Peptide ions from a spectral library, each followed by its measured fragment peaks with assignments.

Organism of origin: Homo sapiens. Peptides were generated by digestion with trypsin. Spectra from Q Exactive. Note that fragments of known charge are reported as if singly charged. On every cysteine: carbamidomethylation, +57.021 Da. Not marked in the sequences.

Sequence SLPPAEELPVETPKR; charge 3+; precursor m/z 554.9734
{120.081, 148}
{126.055, 19}
{129.102, 180}
{133.043, 24}
{136.075, 57}
{141.102, 63} internal-PA-CO
{147.112, 61}
{158.092, 15} y1-NH3
{159.076, 23}
{159.091, 20}
{159.936, 19}
{169.097, 86} internal-PA
{169.133, 72} internal-PV-CO
{171.113, 20}
{173.092, 19}
{173.128, 454} a2
{175.119, 167} y1
{187.071, 27}
{197.129, 41} internal-PV
{200.637, 45} y3++
{201.123, 153} b2
{212.101, 15}
{226.153, 22} internal-PK
{227.114, 25}
{229.117, 21} internal-VE
{244.165, 14}
{251.160, 49} y4++
{259.091, 16} internal-EE
{266.150, 17} internal-PPA
{298.140, 68} internal-PAE
{303.211, 15} y2
{306.677, 52} y5-H2O++
{319.164, 44}
{326.171, 16} internal-PVE
{330.129, 44} internal-AEE
{343.162, 15}
{395.192, 57} internal-PPAE
{400.266, 145} y3
{427.181, 106} internal-PAEE
{470.289, 16} y8++
{473.585, 15}
{496.240, 22}
{501.314, 223} y4
{512.273, 43}
{524.234, 208} internal-PPAEE
{540.263, 64} internal-PAEEL
{609.323, 81}
{612.344, 48} y5-H2O
{630.356, 354} y5
{637.320, 533} internal-PPAEEL
{674.362, 20} y12-H2O++
{729.425, 84} y6
{734.371, 84}
{808.458, 18} y7-H2O
{826.478, 553} y7
{833.434, 69}
{939.565, 41} y8
{962.486, 49}
{1068.600, 15} y9
{1197.648, 51} y10
{1365.738, 357} y12
{1434.748, 57}
{1444.774, 98} y13-H2O
{1462.789, 999} y13
Match probability: 0.99

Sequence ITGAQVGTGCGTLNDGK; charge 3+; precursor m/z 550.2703
{115.086, 113}
{120.081, 414}
{129.065, 118}
{129.102, 896} y1-H2O
{130.086, 126} y1-NH3
{133.043, 726} imm C(cam)
{136.075, 476}
{141.066, 414}
{142.122, 138}
{143.082, 97}
{143.117, 98}
{146.093, 88}
{147.113, 352} y1
{155.081, 348}
{159.077, 669}
{159.089, 93}
{159.604, 141}
{167.055, 160}
{173.093, 109}
{175.118, 148}
{176.020, 100}
{183.076, 145}
{183.113, 86}
{187.071, 496}
{187.144, 375} a2
{200.102, 155}
{200.140, 76}
{201.123, 79}
{204.134, 410} y2
{209.093, 88}
{212.039, 97}
{215.139, 443} b2
{218.060, 85}
{225.043, 295}
{230.114, 76} internal-TGA
{239.095, 955}
{244.165, 160} a3
{248.040, 173}
{254.150, 107} b3-H2O
{257.124, 285} internal-GAQ
{261.156, 109}
{295.103, 297}
{299.062, 154}
{313.114, 84}
{339.051, 73}
{343.108, 111}
{358.172, 314} internal-TGAQ
{369.121, 100}
{433.204, 160} y4
{444.259, 179}
{471.258, 90} b5
{472.252, 748}
{532.255, 118}
{546.287, 139} y5
{630.366, 98}
{648.350, 131}
{704.357, 561} y7
{731.291, 83}
{731.837, 87}
{750.322, 93}
{785.361, 421}
{1061.471, 158} y11-H2O
{1079.468, 86} y11
{1263.586, 999}
Match probability: 0.99